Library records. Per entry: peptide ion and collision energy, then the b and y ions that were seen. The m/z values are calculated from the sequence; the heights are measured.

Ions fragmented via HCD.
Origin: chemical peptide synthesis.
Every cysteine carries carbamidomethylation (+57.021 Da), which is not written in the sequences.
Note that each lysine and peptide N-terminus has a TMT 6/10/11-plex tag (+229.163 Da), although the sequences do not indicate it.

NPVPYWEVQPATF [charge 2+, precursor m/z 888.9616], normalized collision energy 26
	166.086 [20] = y1
	267.134 [270] = y2
	338.171 [40] = y3
	344.213 [70] = b1
	435.224 [999] = y4
	540.334 [619] = b3
	563.282 [100] = y5
	800.450 [190] = b5
	986.530 [160] = b6
	1115.572 [230] = b7
	1214.641 [220] = b8
	1342.699 [679] = b9

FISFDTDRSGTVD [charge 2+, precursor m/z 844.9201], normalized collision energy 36
	233.113 [100] = y2
	377.239 [999] = b1
	490.323 [509] = b2
	577.355 [260] = b3
	606.317 [200] = b8(2+)
	634.315 [749] = y6
	649.833 [50] = b9(2+)
	724.423 [130] = b4
	728.867 [270] = b11(2+)
	749.342 [60] = y7
	778.401 [220] = b12(2+)
	839.450 [779] = b5
	850.390 [799] = y8
	940.498 [90] = b6
	965.417 [100] = y9
	1055.525 [300] = b7
	1112.485 [100] = y10
	1199.517 [380] = y11
	1312.602 [290] = y12

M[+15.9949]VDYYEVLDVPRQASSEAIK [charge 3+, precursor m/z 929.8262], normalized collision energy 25
	376.276 [80] = y1
	377.206 [30] = b1
	476.274 [20] = b2
	489.360 [20] = y2
	560.397 [50] = y3
	591.301 [110] = b3
	658.380 [120] = y10(2+)
	707.914 [999] = y11(2+)
	765.428 [20] = y12(2+)
	821.970 [30] = y13(2+)
	871.504 [80] = y14(2+)
	936.025 [20] = y15(2+)
	1017.557 [50] = y16(2+)
	1046.470 [60] = b6
	1099.089 [220] = y17(2+)
	1114.541 [60] = b17(2+)
	1150.059 [40] = b18(2+)
	1156.602 [60] = y18(2+)
	1206.136 [70] = y19(2+)
	1206.601 [100] = b19(2+)
	1373.650 [270] = b9
	1472.718 [30] = b10

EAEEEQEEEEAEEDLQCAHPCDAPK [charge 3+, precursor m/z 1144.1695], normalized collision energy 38
	359.213 [130] = b1
	376.276 [260] = y1
	430.250 [80] = b2
	458.742 [90] = y6(2+)
	473.328 [659] = y2
	527.271 [80] = y7(2+)
	544.366 [549] = y3
	559.292 [170] = b3
	642.805 [50] = y9(2+)
	659.393 [120] = y4
	688.335 [200] = b4
	763.376 [70] = y11(2+)
	817.378 [200] = b5
	819.423 [120] = y5
	820.890 [30] = y12(2+)
	916.476 [999] = y6
	945.436 [210] = b6
	1053.535 [50] = y7
	1074.479 [190] = b7
	1124.572 [30] = y8
	1203.521 [140] = b8
	1332.564 [120] = b9
	1461.607 [100] = b10
	1532.644 [40] = b11
	1905.756 [20] = b14